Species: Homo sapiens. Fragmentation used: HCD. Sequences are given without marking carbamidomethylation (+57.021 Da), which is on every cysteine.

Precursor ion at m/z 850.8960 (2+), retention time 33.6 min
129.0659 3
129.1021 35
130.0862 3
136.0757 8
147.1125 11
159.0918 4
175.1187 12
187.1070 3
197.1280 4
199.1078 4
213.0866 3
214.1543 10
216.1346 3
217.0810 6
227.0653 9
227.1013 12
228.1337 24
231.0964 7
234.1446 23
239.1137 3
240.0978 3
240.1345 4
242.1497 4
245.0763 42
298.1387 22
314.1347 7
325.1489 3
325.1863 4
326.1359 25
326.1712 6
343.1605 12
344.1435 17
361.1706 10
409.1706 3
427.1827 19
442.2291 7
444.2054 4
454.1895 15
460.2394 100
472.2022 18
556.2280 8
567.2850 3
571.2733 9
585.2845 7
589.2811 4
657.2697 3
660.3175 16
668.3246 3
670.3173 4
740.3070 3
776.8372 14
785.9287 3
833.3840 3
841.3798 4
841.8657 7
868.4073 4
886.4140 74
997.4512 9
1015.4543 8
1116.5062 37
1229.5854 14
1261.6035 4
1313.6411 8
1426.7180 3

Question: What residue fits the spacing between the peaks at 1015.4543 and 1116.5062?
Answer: Subtraction gives 101.0519, which matches the residue mass of threonine (T) (101.0477).

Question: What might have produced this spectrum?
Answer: EDVQITEPEAEPESK
ID confidence: secure
Competing matches: none in contention

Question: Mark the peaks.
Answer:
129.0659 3 ?
129.1021 35 y(1)-H2O
130.0862 3 y(1)-NH3
136.0757 8 ?
147.1125 11 y(1)
159.0918 4 ?
175.1187 12 ?
187.1070 3 ?
197.1280 4 ?
199.1078 4 internal-EP-CO
213.0866 3 internal-TE-H2O
214.1543 10 internal-QI-CO
216.1346 3 y(2)-H2O
217.0810 6 a(2)
227.0653 9 b(2)-H2O
227.1013 12 internal-EP
228.1337 24 internal-VQ
231.0964 7 internal-TE
234.1446 23 y(2)
239.1137 3 ?
240.0978 3 ?
240.1345 4 ?
242.1497 4 internal-QI
245.0763 42 b(2)
298.1387 22 internal-PEA
314.1347 7 internal-PES
325.1489 3 ?
325.1863 4 ?
326.1359 25 b(3)-H2O
326.1712 6 ?
343.1605 12 internal-DVQ
344.1435 17 b(3)
361.1706 10 ?
409.1706 3 ?
427.1827 19 internal-EPEA
442.2291 7 y(4)-H2O
444.2054 4 a(4)
454.1895 15 b(4)-H2O
460.2394 100 y(4)
472.2022 18 b(4)
556.2280 8 ?
567.2850 3 ?
571.2733 9 y(5)-H2O
585.2845 7 b(5)
589.2811 4 y(5)
657.2697 3 ?
660.3175 16 y(6)
668.3246 3 b(6)-H2O
670.3173 4 y(12)-H2O++
740.3070 3 ?
776.8372 14 ?
785.9287 3 ?
833.3840 3 ?
841.3798 4 ?
841.8657 7 ?
868.4073 4 y(8)-H2O
886.4140 74 y(8)
997.4512 9 y(9)-H2O
1015.4543 8 y(9)
1116.5062 37 y(10)
1229.5854 14 y(11)
1261.6035 4 ?
1313.6411 8 ?
1426.7180 3 ?

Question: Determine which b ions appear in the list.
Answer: b2, b3, b4 and b5.